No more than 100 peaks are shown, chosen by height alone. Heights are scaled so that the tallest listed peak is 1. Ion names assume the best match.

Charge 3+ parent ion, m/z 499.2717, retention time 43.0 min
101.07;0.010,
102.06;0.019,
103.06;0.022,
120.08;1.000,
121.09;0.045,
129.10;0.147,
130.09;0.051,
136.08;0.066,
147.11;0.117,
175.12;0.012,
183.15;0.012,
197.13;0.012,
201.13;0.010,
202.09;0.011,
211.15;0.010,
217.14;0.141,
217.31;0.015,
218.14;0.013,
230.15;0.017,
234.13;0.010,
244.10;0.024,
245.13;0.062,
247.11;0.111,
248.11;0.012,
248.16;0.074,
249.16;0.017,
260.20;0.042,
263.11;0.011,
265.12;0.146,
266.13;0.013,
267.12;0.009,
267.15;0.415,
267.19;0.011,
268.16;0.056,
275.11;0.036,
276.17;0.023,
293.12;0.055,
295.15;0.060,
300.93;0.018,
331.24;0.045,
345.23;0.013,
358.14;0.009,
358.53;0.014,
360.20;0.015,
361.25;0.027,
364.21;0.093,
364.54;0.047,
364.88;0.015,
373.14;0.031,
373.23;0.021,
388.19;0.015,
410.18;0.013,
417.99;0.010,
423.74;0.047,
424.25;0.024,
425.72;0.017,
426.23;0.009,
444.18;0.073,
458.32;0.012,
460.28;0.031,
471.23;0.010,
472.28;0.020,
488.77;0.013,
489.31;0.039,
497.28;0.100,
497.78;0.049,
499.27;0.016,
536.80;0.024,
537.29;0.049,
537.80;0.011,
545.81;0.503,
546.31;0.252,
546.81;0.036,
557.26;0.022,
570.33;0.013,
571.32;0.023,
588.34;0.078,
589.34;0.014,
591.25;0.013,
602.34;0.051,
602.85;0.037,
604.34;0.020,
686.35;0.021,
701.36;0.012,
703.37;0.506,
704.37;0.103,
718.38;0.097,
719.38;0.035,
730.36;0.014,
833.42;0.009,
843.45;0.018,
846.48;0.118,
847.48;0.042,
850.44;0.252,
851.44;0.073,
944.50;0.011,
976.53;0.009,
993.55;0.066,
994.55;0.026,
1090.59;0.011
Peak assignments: 101.07 (Imm-Q); 102.06 (a1); 120.08 (Imm-F); 121.09 (Imm-F isotope); 129.10 (y1-H2O); 130.09 (y1-NH3); 136.08 (Imm-Y); 147.11 (y1); 183.15 (int. LP-CO); 211.15 (int. LP); 217.14 (int. PF-CO); 218.14 (int. PF-CO isotope); 230.15 (y2-H2O); 244.10 (int. DQ); 245.13 (int. PF); 248.16 (y2); 249.16 (y2 isotope); 265.12 (a2); 266.13 (a2 isotope); 275.11 (b2-H2O); 276.17 (int. FK); 293.12 (b2); 358.14 (int. NDQ); 361.25 (y3); 364.21 (y9+++); 364.54 (y9+++ isotope); 364.88 (y9+++ 2nd isotope); 373.23 (int. PFK); 388.19 (b3-H2O); 423.74 (y7++); 424.25 (y7++ isotope); 471.23 (int. NDQL); 472.28 (y4-NH3); 488.77 (y8-NH3++); 489.31 (y4); 497.28 (y8++); 497.78 (y8++ isotope); 499.27 (parent+++); 536.80 (y9-H2O++); 537.29 (y9-NH3++); 537.80 (y9-NH3++ isotope); 545.81 (y9++); 546.31 (y9++ isotope); 546.81 (y9++ 2nd isotope); 602.34 (y10++); 602.85 (y10++ isotope); 604.34 (y5); 701.36 (y6-NH3); 718.38 (y6); 719.38 (y6 isotope); 730.36 (int. PFKNDQ); 846.48 (y7); 847.48 (y7 isotope); 976.53 (y8-NH3); 993.55 (y8); 994.55 (y8 isotope); 1090.59 (y9)
Peptide: EYLPFKNDQLTK, almost certain, 99%
Modified residues: none
Precursor mass error: +14.3 ppm
Matched intensity: 64%
Bonds covered: 10 of 11
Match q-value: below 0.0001
Precursor neutral mass: 1494.793 Da
Another precursor seems to contribute: FFDQEALK (2+), giving 260.20 (y2); 295.15 (b2); 331.24 (y3); 410.18 (b3); 460.28 (y4); 588.34 (y5); 703.37 (y6); 850.44 (y7)

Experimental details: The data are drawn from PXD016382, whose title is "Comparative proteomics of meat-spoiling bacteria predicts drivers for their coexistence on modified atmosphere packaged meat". Digested with trypsin. Fragmentation was carried out by HCD, with Q Exactive HF-X as the instrument.